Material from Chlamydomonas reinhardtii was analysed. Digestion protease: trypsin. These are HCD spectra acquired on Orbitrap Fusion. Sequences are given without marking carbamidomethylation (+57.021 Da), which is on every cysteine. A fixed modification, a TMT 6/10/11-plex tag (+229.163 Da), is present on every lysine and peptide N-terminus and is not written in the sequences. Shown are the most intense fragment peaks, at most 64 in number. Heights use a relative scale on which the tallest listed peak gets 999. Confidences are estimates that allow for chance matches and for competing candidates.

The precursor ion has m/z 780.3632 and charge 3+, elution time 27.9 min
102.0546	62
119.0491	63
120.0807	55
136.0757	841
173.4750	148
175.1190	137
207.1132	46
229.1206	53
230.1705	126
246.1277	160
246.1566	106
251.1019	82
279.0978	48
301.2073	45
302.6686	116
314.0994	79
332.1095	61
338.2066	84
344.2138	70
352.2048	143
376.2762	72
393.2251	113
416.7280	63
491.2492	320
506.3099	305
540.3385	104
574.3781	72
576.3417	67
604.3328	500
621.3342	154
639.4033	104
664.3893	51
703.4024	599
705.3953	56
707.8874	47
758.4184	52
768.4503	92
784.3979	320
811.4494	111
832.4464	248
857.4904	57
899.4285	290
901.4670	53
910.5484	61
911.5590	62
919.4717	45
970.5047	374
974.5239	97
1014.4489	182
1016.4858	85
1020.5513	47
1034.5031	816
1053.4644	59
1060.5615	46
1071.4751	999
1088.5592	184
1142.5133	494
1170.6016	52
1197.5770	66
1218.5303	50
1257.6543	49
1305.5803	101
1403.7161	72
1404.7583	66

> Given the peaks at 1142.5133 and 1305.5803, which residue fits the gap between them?
That is a gap of 163.0670, so it matches tyrosine (Y) (residue mass 163.0633).

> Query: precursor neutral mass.
Neutral mass = 3 × (m/z − 1.00728) = 2338.068 Da.

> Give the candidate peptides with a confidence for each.
1. NM[Oxidation]LVESDYAGDDYDLFAR - firm, 99%

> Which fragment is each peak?
m/z 1071.4751: y9
m/z 136.0757: immonium Y
m/z 1034.5031: b7
m/z 703.4024: b4
m/z 604.3328: b3
m/z 1142.5133: y10
m/z 970.5047: b7-CH4SO
m/z 491.2492: b2
m/z 784.3979: y6
m/z 506.3099: y4
m/z 899.4285: y7
m/z 832.4464: b5
m/z 1014.4489: y8
m/z 621.3342: y5
m/z 175.1190: y1
m/z 230.1705: tag ion
m/z 393.2251: y3
m/z 246.1566: y2
m/z 540.3385: b3-CH4SO
m/z 639.4033: b4-CH4SO
m/z 1305.5803: y11
m/z 768.4503: b5-CH4SO
m/z 1016.4858: b7-H2O
m/z 251.1019: int(DY-CO)
m/z 314.0994: int(ESD-H2O)
m/z 344.2138: b1
m/z 576.3417: a3
m/z 1197.5770: b8
m/z 102.0546: immonium E
m/z 332.1095: int(ESD)
m/z 1053.4644: y9-H2O
m/z 120.0807: immonium F
m/z 901.4670: b6-H2O
m/z 229.1206: int(VE)
m/z 279.0978: int(DY)
m/z 919.4717: b6

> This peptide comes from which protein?
Large ribosomal subunit protein uL4 C-terminal domain-containing protein (CHLRE_09g397697v5, A8J0I0), residues 382 to 399.

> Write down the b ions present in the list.
b1, b2, b3, b4, b5, b6, b7 and b8.